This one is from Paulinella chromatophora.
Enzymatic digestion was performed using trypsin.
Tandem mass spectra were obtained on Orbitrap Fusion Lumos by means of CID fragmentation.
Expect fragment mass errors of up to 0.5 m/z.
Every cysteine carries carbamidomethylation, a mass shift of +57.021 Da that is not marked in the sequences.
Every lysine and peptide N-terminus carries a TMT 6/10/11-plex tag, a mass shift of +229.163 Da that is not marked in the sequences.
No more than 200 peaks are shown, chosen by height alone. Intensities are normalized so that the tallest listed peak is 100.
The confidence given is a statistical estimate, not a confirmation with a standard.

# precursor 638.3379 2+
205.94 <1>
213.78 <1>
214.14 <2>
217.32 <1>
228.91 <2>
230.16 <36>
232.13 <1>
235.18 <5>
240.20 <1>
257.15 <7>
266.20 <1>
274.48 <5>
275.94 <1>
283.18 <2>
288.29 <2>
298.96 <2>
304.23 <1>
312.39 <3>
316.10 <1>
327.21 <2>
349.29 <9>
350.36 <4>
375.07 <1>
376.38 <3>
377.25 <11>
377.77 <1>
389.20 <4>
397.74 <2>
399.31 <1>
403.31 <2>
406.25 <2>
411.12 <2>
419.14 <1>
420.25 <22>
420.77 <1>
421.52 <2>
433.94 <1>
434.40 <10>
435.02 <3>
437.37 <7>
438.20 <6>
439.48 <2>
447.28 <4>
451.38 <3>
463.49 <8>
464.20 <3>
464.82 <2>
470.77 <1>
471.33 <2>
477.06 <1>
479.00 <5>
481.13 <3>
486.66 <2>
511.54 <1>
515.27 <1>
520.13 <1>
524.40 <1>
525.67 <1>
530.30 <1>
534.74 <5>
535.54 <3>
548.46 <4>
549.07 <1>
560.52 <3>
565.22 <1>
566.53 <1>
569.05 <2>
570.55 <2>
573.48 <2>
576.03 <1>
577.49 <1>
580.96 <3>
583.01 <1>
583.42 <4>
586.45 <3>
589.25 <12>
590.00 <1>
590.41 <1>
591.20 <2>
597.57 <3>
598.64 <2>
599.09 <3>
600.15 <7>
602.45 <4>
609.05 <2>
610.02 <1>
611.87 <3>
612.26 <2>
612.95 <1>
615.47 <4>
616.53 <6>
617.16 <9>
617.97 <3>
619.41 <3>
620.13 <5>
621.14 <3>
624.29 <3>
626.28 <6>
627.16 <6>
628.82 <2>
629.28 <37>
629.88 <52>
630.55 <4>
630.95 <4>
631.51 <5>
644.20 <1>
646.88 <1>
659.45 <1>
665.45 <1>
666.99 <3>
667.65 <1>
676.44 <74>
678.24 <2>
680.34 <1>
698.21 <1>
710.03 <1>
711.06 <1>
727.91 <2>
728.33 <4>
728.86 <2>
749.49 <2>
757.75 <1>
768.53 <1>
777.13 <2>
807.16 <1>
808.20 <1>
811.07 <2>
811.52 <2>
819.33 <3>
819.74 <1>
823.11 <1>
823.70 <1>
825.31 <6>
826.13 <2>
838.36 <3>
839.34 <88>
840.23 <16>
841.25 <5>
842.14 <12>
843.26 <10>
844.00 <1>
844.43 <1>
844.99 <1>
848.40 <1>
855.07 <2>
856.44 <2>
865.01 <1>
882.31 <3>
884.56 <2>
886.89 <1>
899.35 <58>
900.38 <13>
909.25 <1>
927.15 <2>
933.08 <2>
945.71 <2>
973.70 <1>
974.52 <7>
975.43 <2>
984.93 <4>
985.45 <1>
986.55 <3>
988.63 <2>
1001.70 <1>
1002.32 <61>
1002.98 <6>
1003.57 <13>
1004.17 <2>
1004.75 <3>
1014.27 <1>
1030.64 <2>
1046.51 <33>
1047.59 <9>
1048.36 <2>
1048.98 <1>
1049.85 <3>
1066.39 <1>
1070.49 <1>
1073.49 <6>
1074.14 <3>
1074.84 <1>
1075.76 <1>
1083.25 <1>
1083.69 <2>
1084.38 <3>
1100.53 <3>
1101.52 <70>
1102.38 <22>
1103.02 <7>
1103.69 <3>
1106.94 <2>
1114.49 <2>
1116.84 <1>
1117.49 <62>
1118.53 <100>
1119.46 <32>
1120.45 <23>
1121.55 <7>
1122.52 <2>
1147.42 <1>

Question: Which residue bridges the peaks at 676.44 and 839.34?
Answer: Difference 162.90, in line with tyrosine (Y) (residue mass 163.06).

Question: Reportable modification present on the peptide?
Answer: No reportable modification.

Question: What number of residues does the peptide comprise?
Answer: A total of 8 residues.

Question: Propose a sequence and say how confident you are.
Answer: FGNQYYVR
Chance of being right: 0.99
Other candidates: nothing close

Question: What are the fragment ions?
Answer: 257.15 [y2-NH3], 349.29 [a1], 377.25 [b1], 406.25 [a2], 420.25 [y3-NH3], 434.40 [b2], 629.28 [prec-H2O(2+)], 676.44 [b4], 728.33 [y5], 839.34 [b5], 840.23 [b5 M+1], 842.14 [y6], 899.35 [y7], 900.38 [y7 M+1], 1002.32 [b6], 1101.52 [b7], 1102.38 [b7 M+1]

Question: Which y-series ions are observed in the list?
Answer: y5, y6 and y7.

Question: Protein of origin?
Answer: TPM domain-containing protein (PCC_0119, B1X3Q2), residues 144 to 151 (other genes whose proteins hold it: 2).